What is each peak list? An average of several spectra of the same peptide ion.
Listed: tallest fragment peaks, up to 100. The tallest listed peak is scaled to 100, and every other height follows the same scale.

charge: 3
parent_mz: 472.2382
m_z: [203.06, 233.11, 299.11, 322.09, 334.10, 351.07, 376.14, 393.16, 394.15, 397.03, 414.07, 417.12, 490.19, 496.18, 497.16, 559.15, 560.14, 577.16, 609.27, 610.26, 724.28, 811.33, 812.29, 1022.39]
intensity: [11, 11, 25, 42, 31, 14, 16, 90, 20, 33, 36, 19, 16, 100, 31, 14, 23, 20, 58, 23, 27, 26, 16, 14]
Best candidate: TKYPNSDLYWK
Estimated probability: 0.99
Lower-ranked matches: none found
Modifications: none
Formula: C67H95N15O19
Calculated monoisotopic mass: 1413.6929 Da
Matched intensity: 61%
Bonds covered: 6 of 10
From protein: Sucrose synthase 2 (SUS1, P49036)
Explained peaks: 496.18 -> y3; 609.27 -> y4; 724.28 -> y5; 811.33 -> y6; 1022.39 -> y8; 393.16 -> b3; 490.19 -> b4; 376.14 -> b3-NH3; 394.15 -> b3 M+1; 497.16 -> y3 M+1; 610.26 -> y4 M+1; 812.29 -> y6 M+1

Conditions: Derived from Zea mays. Note that fragmentation was by HCD. Expect fragment mass errors of up to 0.5 m/z.